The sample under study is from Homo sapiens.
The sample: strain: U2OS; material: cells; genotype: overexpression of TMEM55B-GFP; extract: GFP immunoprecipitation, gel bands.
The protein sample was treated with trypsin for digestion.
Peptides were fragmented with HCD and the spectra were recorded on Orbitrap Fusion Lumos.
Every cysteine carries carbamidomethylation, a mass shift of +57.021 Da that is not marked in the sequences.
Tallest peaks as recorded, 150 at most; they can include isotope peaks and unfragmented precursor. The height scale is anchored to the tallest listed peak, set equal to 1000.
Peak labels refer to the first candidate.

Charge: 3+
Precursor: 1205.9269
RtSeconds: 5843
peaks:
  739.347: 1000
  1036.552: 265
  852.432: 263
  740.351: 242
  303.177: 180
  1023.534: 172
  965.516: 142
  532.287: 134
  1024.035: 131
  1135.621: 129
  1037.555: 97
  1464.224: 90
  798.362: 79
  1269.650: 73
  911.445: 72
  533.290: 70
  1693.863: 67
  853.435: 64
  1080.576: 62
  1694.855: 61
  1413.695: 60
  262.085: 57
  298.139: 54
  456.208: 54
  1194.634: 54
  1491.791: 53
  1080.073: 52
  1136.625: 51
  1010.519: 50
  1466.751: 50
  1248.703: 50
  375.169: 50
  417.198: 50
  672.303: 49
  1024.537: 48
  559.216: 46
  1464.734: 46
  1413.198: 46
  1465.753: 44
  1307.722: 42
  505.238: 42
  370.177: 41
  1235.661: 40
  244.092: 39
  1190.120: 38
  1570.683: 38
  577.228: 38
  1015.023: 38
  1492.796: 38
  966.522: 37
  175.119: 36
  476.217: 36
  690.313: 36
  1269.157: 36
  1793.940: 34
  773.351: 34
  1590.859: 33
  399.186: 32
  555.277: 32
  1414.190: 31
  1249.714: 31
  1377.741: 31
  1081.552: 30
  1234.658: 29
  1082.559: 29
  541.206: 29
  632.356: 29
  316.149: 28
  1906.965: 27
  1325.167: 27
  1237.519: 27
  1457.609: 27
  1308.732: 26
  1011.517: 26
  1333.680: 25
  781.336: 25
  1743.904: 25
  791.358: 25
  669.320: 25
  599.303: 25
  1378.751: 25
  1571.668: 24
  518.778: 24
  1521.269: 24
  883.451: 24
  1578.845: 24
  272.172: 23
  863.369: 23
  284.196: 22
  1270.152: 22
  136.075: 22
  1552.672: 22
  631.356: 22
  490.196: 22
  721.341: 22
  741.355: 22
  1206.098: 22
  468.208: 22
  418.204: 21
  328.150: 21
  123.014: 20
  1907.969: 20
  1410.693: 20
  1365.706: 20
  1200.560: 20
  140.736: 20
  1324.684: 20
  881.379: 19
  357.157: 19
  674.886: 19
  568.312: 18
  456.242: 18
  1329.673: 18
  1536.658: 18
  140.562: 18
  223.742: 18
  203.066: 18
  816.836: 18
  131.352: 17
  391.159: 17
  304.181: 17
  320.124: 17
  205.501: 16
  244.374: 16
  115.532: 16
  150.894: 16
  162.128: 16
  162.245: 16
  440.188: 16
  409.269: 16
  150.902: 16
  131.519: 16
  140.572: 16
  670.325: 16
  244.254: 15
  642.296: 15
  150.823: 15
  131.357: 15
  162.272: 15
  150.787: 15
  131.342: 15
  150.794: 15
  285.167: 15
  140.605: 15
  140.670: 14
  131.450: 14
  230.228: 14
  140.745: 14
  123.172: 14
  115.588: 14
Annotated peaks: y6 739.35; y9 1036.55; y7 852.43; y6 13C 740.35; y2 303.18; y18^2+ 1023.53; y8 965.52; y18^2+ 13C 1024.04; y10 1135.62; y9 13C 1037.56; y23^2+ 13C 1269.65; y7 13C 853.44; y19^2+ 13C 1080.58; y25^2+ 13C 1413.70; internal TC 262.09; b3-H2O 298.14; internal PTEQ 456.21; y13 1491.79; y19^2+ 1080.07; y10 13C 1136.63; y11 1248.70; internal ITC 375.17; b4 417.20; b6-H2O 672.30; y18^2+ 13C2 1024.54; b5-H2O 559.22; y25^2+ 1413.20; y4 505.24; y6^2+ 370.18; internal NE 244.09; y21^2+ 1190.12; b14 1570.68; b5 577.23; y18-NH3^2+ 1015.02; y13 13C 1492.80; y8 13C 966.52; y1 175.12; internal TCLT 476.22; b6 690.31; y23^2+ 1269.16; b7-H2O 773.35; y14 1590.86; b4-H2O 399.19; internal PTEQV 555.28; y25^2+ 13C2 1414.19; y11 13C 1249.71; y12 1377.74; b3 316.15; b11 1237.52; b13 1457.61; b7 791.36; internal PTEQVN 669.32; y12 13C 1378.75; y9^2+ 518.78; internal LVA 284.20; y23^2+ 13C2 1270.15; imm(Y) 136.08; b14-H2O 1552.67; y6-H2O 721.34; y6 13C2 741.36; b4 13C 418.20; internal PTE 328.15; internal ITC-H2O 357.16; y10^2+ 568.31; internal VNEL 456.24; b2 203.07; y2 13C 304.18; internal PTEQVN 13C 670.33; y5 642.30; y2-H2O 285.17
Top candidate: DSITCLTCQGTGYIPTEQVNELVALIPHSDQR
Chance of being right: 0.90
Chemical formula: C153H247N43O54S2
Calculated monoisotopic mass: 3614.7345 Da
Backbone bonds with an ion: 23 of 31
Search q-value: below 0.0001
Protein: Transmembrane protein 106C (TMEM106C, Q9BVX2)
Location: 47-78
Taxon: Homo sapiens